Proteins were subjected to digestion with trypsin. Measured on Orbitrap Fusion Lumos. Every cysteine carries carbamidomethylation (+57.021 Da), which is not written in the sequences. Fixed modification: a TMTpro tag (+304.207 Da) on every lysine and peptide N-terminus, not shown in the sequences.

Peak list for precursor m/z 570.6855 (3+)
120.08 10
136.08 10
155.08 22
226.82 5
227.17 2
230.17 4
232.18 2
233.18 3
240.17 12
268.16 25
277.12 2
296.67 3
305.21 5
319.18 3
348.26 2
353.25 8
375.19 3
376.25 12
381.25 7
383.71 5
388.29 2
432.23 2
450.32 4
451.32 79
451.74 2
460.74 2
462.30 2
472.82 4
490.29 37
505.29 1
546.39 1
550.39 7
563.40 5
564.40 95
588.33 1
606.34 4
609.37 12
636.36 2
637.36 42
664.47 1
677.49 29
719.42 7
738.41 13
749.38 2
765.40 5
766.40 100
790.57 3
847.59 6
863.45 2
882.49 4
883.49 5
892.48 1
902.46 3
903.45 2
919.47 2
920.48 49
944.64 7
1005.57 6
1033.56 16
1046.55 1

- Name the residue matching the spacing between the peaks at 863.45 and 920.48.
  Delta = 57.03; match: glycine (G) (residue mass 57.02).

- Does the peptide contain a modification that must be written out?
  No modifications to list.

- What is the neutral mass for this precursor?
  The value is 1709.035 Da, the product of (m/z − 1.00728) and 3.

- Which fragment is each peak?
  {"451.32": "y1 +K", "564.40": "y2 +L", "677.49": "y3 +I", "790.57": "y4 +L", "847.59": "y5 +G", "944.64": "y6 +P", "472.82": "y6++", "376.25": "b1 +A", "490.29": "b2 +N", "637.36": "b3 +F", "766.40": "b4 +E", "863.45": "b5 +P", "920.48": "b6 +G", "1033.56": "b7 +L", "546.39": "y2-H2O", "749.38": "b4-NH3", "902.46": "b6-H2O", "903.45": "b6-NH3", "348.26": "a1", "462.30": "a2", "609.37": "a3", "738.41": "a4", "892.48": "a6", "1005.57": "a7", "155.08": "int. PG", "227.17": "int. LI", "268.16": "int. PGL", "277.12": "int. FE", "381.25": "int. PGLI", "120.08": "Imm-F", "305.21": "tag ion"}

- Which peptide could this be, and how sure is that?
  {"ANFEPGLILK": "99%"}

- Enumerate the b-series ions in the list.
  b1, b2, b3, b4, b5, b6 and b7.

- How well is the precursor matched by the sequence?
  theoretical_mz=570.6864; error=-1.5 ppm.